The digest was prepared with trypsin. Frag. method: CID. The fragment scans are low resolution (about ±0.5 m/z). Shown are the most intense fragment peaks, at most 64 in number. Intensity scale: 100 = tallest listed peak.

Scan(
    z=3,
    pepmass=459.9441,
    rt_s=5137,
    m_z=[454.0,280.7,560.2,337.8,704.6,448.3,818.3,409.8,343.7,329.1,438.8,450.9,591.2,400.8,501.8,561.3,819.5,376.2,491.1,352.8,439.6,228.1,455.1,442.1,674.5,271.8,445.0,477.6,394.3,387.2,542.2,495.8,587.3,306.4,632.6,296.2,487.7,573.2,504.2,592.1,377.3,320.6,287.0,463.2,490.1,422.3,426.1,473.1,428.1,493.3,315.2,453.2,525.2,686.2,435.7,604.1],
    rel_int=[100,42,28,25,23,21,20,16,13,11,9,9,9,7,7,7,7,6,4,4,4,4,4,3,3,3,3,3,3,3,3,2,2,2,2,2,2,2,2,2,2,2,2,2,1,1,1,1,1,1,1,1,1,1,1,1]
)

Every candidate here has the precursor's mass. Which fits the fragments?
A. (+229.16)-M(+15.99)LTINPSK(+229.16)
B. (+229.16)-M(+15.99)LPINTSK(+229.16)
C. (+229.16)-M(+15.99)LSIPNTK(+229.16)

Candidate A.

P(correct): 99%
Annotation:
  376.2 y1
  560.2 y3
  280.7 y3++
  337.8 y4++
  394.3 y5++
  591.2 b3
  352.8 b4++
  818.3 b5
  409.8 b5++
  542.2 y3-H2O
  343.7 b4-H2O++
  400.8 b5-H2O++
  329.1 y4-NH3++ or y4-H2O++
  454.0 precursor-H2O+++
  377.3 y1 13C
  561.3 y3 13C
  592.1 b3 13C
  819.5 b5 13C